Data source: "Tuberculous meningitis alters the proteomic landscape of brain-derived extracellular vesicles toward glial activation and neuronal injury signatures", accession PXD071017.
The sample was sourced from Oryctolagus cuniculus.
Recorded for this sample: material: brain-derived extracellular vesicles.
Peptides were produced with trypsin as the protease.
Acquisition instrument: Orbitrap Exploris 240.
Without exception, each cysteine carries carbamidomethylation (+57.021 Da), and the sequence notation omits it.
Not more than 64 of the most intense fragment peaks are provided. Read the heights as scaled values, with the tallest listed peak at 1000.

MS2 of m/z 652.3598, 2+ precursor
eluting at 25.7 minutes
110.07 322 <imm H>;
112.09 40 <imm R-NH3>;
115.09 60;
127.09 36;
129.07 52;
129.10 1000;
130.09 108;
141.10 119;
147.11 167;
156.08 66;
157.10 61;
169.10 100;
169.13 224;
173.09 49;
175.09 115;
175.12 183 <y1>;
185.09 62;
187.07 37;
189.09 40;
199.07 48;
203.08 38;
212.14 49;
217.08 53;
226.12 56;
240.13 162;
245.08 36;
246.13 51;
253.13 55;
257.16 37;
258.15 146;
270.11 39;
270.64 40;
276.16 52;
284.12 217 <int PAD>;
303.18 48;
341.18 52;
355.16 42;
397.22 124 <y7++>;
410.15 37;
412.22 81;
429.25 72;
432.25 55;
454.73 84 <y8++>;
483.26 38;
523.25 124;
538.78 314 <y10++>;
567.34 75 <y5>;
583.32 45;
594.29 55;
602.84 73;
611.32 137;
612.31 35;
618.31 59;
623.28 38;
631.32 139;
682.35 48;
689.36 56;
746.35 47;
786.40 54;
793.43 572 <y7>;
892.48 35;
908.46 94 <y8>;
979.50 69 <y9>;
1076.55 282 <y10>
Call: KVPADPEHLAAR
Estimated probability: 99%
Formula: C57H94N18O17; Calculated mass: 1302.7044 Da; Backbone bonds with an ion: 6 of 11; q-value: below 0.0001; Protein: Lambda-crystallin (CRYL1, P14755); Precursor neutral mass: 1302.705 Da; Stretches of unproven order: K1-V2, P6-E7, H8-A11